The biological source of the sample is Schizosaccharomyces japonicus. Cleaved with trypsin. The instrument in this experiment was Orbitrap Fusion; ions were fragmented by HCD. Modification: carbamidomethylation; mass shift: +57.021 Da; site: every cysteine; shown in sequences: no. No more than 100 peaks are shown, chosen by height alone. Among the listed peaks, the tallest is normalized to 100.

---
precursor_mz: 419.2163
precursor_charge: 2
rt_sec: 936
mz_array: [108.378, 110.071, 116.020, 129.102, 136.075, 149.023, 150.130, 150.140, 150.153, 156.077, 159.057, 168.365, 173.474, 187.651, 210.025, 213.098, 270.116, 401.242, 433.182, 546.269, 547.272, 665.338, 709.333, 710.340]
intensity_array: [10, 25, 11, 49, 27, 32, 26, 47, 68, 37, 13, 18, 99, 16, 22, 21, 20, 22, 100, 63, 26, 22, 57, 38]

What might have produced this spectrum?
KYIYGGH
Est. probability: 0.99

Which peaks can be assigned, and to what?
110.071 immonium H, 136.075 immonium Y, 156.077 y1+, 213.098 y2+, 270.116 y3+, 433.182 y4+, 546.269 y5+, 547.272 y5+ M+1, 665.338 b6-NH3+, 709.333 y6+, 710.340 y6+ M+1

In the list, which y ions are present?
y1, y2, y3, y4, y5 and y6.